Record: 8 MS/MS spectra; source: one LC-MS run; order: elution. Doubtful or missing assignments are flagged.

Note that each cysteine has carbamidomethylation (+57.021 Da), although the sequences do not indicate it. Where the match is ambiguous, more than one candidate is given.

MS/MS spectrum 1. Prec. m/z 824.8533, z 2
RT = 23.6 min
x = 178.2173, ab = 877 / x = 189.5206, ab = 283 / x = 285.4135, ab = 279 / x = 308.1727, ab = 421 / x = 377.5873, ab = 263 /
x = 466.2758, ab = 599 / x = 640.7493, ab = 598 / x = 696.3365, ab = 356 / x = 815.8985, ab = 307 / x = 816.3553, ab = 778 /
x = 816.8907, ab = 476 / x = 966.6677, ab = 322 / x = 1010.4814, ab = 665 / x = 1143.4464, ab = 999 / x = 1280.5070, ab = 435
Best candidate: TPGLHGDCDDDKYR
Probability correct: 90%
Other candidates: -
Modifications: only the fixed ones
Protein match: Zinc finger protein-like 1 (ZFPL1, O95159)
Species: Homo sapiens
Neutral mass: 1647.692 Da
Residues whose order the peaks leave open: T1-L4, G6-D9, K12-R14
Fragment assignments: y3 = 466.2758 | y5 = 696.3365 | y9 = 1143.4464 | y10 = 1280.5070 | prec-NH3 2+ = 816.3553 | int GLH = 308.1727

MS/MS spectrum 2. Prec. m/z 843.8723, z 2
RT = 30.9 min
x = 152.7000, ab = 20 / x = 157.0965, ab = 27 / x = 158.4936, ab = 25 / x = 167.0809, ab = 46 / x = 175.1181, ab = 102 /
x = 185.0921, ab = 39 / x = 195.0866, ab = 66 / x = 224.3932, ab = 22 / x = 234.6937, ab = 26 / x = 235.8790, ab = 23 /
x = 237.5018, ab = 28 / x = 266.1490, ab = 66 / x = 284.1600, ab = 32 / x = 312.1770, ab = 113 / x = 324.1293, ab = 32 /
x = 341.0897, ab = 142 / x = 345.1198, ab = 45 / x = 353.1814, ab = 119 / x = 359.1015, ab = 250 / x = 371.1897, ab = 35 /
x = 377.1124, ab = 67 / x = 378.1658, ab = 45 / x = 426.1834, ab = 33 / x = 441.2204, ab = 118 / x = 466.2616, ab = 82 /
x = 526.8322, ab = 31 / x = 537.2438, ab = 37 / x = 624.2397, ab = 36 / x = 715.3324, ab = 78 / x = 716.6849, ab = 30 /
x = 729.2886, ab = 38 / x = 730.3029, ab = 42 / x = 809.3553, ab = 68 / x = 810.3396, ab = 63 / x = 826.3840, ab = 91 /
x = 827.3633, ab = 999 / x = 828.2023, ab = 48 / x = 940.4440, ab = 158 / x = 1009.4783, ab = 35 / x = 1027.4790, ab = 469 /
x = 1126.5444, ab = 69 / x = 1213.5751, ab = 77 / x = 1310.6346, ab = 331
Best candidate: ESCPSVSIPSSDEHR
Probability correct: 99%
Other candidates: -
Modifications: only the fixed ones
Protein match: Serine/threonine-protein kinase Sgk3 (SGK3, Q96BR1)
Species: Homo sapiens
Neutral mass: 1685.730 Da
Residues whose order the peaks leave open: E1-C3, S10-D12
Fragment assignments: y1 = 175.1181 | y2 = 312.1770 | y3 = 441.2204 | y6 = 730.3029 | y7 = 827.3633 | y8 = 940.4440 | y9 = 1027.4790 | y10 = 1126.5444 | y11 = 1213.5751 | y12 = 1310.6346 | b3 = 377.1124 | y7-H2O = 809.3553 | y7-NH3 = 810.3396 | y9-H2O = 1009.4783 | b3-H2O = 359.1015 | b7-H2O = 729.2886 | int PS-CO = 157.0965 | int PS-H2O = 167.0809 | int PS = 185.0921 | int PSV-H2O = 266.1490 | int PSV = 284.1600 | int SCP = 345.1198 | int PSVS = 371.1897

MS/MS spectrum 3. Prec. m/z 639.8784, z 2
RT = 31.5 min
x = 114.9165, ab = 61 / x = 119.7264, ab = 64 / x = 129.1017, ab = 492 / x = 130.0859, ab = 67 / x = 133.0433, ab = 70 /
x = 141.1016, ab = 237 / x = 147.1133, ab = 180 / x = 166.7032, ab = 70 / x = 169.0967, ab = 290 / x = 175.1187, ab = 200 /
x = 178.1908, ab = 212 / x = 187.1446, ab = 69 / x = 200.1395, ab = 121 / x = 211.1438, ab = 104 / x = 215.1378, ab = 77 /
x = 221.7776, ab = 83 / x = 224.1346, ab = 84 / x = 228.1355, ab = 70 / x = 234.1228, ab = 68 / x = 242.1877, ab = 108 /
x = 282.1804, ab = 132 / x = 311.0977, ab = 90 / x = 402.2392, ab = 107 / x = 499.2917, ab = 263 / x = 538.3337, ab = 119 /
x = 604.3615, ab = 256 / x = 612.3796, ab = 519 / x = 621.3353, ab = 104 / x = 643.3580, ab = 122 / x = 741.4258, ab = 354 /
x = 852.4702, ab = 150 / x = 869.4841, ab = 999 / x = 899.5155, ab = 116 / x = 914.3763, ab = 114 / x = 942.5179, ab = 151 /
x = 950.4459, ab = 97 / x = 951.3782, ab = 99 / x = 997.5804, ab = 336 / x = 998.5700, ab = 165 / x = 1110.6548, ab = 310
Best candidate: APLKQEPLQVR
Probability correct: 99%
Other candidates: -
Modifications: none
Protein match: Proton-coupled zinc antiporter SLC30A9, mitochondrial (SLC30A9, Q6PML9)
Species: Homo sapiens
Neutral mass: 1277.742 Da
Residues whose order the peaks leave open: P7-L8, Q9-V10
Fragment assignments: y1 = 175.1187 | y3 = 402.2392 | y5 = 612.3796 | y6 = 741.4258 | y7 = 869.4841 | y8 = 997.5804 | y8 2+ = 499.2917 | y9 = 1110.6548 | y10 2+ = 604.3615 | b2 = 169.0967 | b3 = 282.1804 | b5 = 538.3337 | a2 = 141.1016 | int QV-CO = 200.1395 | int PL = 211.1438 | int QV = 228.1355 | int LK = 242.1877

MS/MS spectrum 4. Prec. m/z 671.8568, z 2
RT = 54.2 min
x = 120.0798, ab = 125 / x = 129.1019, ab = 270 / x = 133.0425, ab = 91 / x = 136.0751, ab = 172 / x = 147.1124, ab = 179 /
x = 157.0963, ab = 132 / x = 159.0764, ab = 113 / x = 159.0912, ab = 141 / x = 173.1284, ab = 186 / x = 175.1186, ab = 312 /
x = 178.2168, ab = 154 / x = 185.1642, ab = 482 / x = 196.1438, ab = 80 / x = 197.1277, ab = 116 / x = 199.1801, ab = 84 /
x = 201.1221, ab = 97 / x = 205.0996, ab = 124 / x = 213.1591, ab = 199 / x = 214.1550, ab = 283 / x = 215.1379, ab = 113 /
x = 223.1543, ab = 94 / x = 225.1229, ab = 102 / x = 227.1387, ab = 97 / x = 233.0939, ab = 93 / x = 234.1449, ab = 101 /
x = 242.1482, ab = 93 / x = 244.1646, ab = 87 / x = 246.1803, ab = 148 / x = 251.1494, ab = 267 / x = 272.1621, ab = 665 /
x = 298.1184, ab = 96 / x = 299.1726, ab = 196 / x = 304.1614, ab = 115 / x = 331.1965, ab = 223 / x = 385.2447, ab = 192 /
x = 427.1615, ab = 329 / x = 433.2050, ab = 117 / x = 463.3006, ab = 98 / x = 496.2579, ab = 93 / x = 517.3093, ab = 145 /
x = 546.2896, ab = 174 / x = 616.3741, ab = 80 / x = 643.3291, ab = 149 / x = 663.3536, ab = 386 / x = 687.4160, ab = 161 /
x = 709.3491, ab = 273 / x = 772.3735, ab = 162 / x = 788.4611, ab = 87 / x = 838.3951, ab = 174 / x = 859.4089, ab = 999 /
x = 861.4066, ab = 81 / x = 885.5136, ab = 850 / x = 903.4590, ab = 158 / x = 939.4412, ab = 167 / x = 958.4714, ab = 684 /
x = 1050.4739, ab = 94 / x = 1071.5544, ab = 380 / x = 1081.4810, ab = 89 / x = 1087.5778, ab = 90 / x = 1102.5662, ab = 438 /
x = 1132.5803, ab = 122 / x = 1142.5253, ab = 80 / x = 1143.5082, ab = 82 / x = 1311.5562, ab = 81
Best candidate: SAILVSEFSHPR
Probability correct: 99%
Other candidates: -
Modifications: none
Protein match: GDP-fucose protein O-fucosyltransferase 3 (FUT10, Q6P4F1)
Species: Homo sapiens
Neutral mass: 1341.699 Da
Residues whose order the peaks leave open: S1-A2, S9-H10
Fragment assignments: y1 = 175.1186 | y4 = 496.2579 | y5 = 643.3291 | y6 = 772.3735 | y7 = 859.4089 | y8 = 958.4714 | b2 = 159.0764 | b3 = 272.1621 | b4 = 385.2447 | b10 = 1071.5544 | a3 = 244.1646 | prec-NH3 2+ = 663.3536 | imm F = 120.0798

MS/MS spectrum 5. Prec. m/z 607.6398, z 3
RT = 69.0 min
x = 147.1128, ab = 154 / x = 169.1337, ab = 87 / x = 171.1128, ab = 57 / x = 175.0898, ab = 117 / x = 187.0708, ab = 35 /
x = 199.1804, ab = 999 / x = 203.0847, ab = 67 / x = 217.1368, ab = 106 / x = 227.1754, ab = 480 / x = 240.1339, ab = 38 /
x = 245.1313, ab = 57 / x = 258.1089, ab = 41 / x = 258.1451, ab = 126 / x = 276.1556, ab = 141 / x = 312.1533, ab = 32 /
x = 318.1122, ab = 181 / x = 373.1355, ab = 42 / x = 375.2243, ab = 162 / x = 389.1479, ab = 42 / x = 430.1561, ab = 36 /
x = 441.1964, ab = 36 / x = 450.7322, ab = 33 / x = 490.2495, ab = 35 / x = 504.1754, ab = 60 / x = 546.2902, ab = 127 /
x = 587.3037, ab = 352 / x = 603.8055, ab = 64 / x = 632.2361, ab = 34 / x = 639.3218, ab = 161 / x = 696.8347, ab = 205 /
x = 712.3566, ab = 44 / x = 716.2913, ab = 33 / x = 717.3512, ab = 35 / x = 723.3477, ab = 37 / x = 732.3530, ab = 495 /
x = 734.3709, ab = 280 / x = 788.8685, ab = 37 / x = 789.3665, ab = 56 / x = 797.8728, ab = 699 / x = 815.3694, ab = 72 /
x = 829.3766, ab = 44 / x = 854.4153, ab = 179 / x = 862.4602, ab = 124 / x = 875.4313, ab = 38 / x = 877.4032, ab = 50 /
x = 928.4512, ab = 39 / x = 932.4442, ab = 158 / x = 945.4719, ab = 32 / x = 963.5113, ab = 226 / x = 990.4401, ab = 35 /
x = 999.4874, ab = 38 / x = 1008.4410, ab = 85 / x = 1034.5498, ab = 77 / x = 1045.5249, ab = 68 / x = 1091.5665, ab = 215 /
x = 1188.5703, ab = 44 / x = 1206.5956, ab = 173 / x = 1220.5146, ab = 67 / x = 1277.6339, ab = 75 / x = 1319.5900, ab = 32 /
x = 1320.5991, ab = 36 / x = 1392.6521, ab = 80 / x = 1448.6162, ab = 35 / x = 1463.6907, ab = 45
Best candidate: ILMADADGATKFPDVEK
Probability correct: 99%
Other candidates: -
Modifications: none
Protein match: Dolichyl-phosphate beta-glucosyltransferase (ALG5, Q9Y673)
Species: Homo sapiens
Neutral mass: 1819.898 Da
Residues whose order the peaks leave open: none
Fragment assignments: y1 = 147.1128 | y2 = 276.1556 | y3 = 375.2243 | y4 = 490.2495 | y5 = 587.3037 | y6 = 734.3709 | y7 = 862.4602 | y8 = 963.5113 | y9 = 1034.5498 | y10 = 1091.5665 | y10 2+ = 546.2902 | y11 = 1206.5956 | y11 2+ = 603.8055 | y12 = 1277.6339 | y12 2+ = 639.3218 | y13 = 1392.6521 | y13 2+ = 696.8347 | y14 = 1463.6907 | y14 2+ = 732.3530 | y15 2+ = 797.8728 | y16 2+ = 854.4153 | b2 = 227.1754 | y2-H2O = 258.1451 | y6-NH3 = 717.3512 | y14-H2O 2+ = 723.3477 | y15-H2O 2+ = 788.8685 | y15-NH3 2+ = 789.3665 | a2 = 199.1804 | int MA-CO = 175.0898 | int AD = 187.0708 | int MA = 203.0847 | int LM-CO = 217.1368 | int LM = 245.1313 | int ADA = 258.1089 | int PDV = 312.1533 | int MAD = 318.1122 | int ADAD = 373.1355 | int MADA = 389.1479 | int PDVE = 441.1964

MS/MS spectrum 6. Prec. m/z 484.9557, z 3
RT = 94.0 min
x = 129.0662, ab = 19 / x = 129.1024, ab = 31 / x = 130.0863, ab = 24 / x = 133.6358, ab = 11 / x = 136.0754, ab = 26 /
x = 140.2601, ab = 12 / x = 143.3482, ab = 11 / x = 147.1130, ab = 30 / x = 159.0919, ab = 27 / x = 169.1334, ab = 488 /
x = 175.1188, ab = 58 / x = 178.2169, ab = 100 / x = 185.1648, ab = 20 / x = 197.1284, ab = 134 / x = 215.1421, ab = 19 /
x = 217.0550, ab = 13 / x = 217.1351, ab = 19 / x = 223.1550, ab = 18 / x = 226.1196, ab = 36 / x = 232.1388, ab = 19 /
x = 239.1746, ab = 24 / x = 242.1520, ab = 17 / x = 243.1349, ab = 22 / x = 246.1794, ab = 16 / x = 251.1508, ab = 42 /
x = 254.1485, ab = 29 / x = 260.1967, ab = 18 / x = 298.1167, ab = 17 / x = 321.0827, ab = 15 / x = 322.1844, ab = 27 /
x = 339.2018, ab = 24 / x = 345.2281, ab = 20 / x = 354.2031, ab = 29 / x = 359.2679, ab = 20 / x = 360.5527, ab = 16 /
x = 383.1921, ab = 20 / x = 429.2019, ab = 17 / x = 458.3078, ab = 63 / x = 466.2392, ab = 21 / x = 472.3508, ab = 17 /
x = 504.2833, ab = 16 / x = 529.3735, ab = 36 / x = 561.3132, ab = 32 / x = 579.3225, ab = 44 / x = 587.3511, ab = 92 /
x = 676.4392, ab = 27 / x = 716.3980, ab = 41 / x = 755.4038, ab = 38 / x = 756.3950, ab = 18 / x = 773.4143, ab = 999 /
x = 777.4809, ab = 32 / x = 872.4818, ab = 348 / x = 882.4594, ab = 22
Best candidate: HLALSGPTFGIIVK
Probability correct: 90%
Other candidates: -
Modifications: none
Protein match: Polyamine-transporting ATPase 13A2 (ATP13A2, Q9NQ11)
Species: Homo sapiens
Neutral mass: 1451.845 Da
Residues whose order the peaks leave open: H1-L2, L4-G6
Fragment assignments: y1 = 147.1130 | y2 = 246.1794 | y3 = 359.2679 | y4 = 472.3508 | y5 = 529.3735 | y6 = 676.4392 | y7 = 777.4809 | b2 = 251.1508 | b3 = 322.1844 | b6 = 579.3225 | y1-H2O = 129.1024 | y1-NH3 = 130.0863 | b5-H2O = 504.2833 | b6-H2O = 561.3132 | a2 = 223.1550

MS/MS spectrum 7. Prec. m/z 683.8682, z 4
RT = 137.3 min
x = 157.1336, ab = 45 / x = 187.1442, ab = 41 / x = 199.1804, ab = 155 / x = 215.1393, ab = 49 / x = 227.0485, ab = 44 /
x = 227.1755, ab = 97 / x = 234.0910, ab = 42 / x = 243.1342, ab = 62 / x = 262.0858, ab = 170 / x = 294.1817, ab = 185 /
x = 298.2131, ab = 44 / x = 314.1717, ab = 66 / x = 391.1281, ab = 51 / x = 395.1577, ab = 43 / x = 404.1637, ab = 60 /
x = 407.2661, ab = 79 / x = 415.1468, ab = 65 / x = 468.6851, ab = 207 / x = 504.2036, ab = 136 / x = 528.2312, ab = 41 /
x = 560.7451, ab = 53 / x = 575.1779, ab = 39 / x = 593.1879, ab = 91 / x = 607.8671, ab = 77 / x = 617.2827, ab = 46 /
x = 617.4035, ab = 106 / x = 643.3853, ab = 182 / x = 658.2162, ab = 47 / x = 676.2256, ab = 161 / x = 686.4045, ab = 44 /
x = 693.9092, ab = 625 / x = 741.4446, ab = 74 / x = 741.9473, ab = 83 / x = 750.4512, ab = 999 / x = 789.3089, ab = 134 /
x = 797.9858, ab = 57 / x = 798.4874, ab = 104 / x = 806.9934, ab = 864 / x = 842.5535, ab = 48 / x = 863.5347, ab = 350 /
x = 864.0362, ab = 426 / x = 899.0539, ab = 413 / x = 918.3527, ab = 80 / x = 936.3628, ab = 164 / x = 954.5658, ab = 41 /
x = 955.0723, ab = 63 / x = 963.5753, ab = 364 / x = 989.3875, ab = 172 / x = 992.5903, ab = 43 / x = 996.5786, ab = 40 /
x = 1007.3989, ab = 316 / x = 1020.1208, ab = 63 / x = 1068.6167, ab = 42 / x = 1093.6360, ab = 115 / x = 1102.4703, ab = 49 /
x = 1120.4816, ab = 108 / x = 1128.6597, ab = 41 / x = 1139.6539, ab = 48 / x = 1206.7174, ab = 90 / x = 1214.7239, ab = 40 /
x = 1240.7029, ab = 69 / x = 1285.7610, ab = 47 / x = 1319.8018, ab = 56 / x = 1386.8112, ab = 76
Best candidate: TCESDTLEALLLTASERPKPLLFK
Probability correct: 99%
Other candidates: -
Modifications: only the fixed ones
Protein match: UDP-glucose:glycoprotein glucosyltransferase 1 (UGGT1, Q9NYU2)
Species: Homo sapiens
Neutral mass: 2731.444 Da
Residues whose order the peaks leave open: T1-C2, S4-D5, S15-R17, P18-K19, P20-L21, F23-K24
Fragment assignments: y2 = 294.1817 | y3 = 407.2661 | y5 = 617.4035 | y7 = 842.5535 | y10 = 1214.7239 | y10 2+ = 607.8671 | y11 = 1285.7610 | y11 2+ = 643.3853 | y12 = 1386.8112 | y12 2+ = 693.9092 | y13 2+ = 750.4512 | y14 2+ = 806.9934 | y15 2+ = 863.5347 | y16 2+ = 899.0539 | y17 2+ = 963.5753 | y18 2+ = 1020.1208 | b2 = 262.0858 | b3 = 391.1281 | b5 = 593.1879 | b8 = 936.3628 | b9 = 1007.3989 | b10 = 1120.4816 | y13-H2O 2+ = 741.4446 | y14-H2O 2+ = 797.9858 | y14-NH3 2+ = 798.4874 | y17-H2O 2+ = 954.5658 | b5-H2O = 575.1779 | b6-H2O = 676.2256 | b7-H2O = 789.3089 | b8-H2O = 918.3527 | b9-H2O = 989.3875 | b10-H2O = 1102.4703 | a2 = 234.0910 | int TL-CO = 187.1442 | int LL-CO = 199.1804 | int TL = 215.1393 | int LL = 227.1755 | int LE = 243.1342 | int ALL = 298.2131 | int LEA = 314.1717 | y13-H2O 2+ iso1 = 741.9473 | y15 2+ iso1 = 864.0362 | y17-H2O 2+ iso1 = 955.0723

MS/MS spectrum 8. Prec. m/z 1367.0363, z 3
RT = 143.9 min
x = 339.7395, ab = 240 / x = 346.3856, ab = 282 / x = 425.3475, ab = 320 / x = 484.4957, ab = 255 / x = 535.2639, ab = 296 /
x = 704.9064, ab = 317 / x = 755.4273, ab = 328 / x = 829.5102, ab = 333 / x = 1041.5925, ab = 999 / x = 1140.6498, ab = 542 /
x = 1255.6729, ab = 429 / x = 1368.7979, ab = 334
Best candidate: TGLAGLEIGILVNNVGMSYEYPEYFLDVPDLDNVIKK
Probability correct: 60%
Other candidates: -
Neutral mass: 4098.087 Da
Fragment assignments: y7 = 829.5102 | y9 = 1041.5925 | y10 = 1140.6498 | y11 = 1255.6729 | y12 = 1368.7979 | b8 = 755.4273

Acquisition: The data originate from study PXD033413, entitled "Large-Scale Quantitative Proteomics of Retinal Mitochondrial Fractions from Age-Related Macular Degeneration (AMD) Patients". Derived from Homo sapiens. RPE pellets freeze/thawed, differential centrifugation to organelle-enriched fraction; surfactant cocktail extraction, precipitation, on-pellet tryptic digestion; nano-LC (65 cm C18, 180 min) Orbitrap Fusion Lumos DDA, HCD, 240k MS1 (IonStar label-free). Recorded for this sample: material: retinal pigment epithelium, organelle-enriched fraction; clinical group: no AMD (Minnesota Grading System stage 1). Proteolysis: trypsin. Instrument used: Orbitrap Fusion Lumos.